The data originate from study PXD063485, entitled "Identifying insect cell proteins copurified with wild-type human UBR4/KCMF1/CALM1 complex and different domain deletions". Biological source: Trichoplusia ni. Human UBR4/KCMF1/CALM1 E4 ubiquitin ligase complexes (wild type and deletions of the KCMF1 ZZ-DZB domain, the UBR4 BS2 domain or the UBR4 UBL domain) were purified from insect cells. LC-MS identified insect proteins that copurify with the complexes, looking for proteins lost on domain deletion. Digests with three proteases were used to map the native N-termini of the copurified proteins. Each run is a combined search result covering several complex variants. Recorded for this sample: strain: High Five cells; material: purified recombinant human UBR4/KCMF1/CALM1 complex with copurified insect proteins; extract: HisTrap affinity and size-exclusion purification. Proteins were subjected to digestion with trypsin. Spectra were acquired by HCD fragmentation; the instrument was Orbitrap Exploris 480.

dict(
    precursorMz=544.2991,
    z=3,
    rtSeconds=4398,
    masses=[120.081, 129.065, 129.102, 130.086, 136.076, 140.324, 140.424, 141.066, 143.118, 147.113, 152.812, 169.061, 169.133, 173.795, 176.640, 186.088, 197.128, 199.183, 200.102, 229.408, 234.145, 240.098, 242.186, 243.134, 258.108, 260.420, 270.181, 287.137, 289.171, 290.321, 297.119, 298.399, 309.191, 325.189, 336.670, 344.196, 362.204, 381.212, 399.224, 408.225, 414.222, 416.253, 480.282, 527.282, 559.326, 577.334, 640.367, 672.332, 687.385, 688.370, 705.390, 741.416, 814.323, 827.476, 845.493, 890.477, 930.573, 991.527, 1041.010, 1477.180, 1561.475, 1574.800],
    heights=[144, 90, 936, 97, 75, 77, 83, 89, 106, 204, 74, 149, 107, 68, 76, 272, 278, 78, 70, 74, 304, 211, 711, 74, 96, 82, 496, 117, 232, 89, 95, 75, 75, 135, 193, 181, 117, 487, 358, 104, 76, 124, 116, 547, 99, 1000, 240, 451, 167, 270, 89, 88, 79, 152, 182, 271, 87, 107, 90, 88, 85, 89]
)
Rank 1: (+57.02)-VLEQLTGQQPVFSK 75%
Ions assigned:
147.11	y1
234.15	y2
381.21	y3
480.28	y4
577.33	y5
289.17	y5++
705.39	y6
890.48	y8
991.53	y9
270.18	b2
399.22	b3
527.28	b4
640.37	b5
741.42	b6
130.09	y1-NH3
559.33	y5-H2O
687.39	y6-H2O
688.37	y6-NH3
344.20	y6-H2O++
408.23	y7-H2O++
129.10	a1
242.19	a2
169.13	internal-PV-CO
186.09	internal-GQ
197.13	internal-PV
240.10	internal-EQ-H2O
243.13	internal-LE
258.11	internal-EQ
287.14	internal-TGQ
325.19	internal-QPV
120.08	imm. F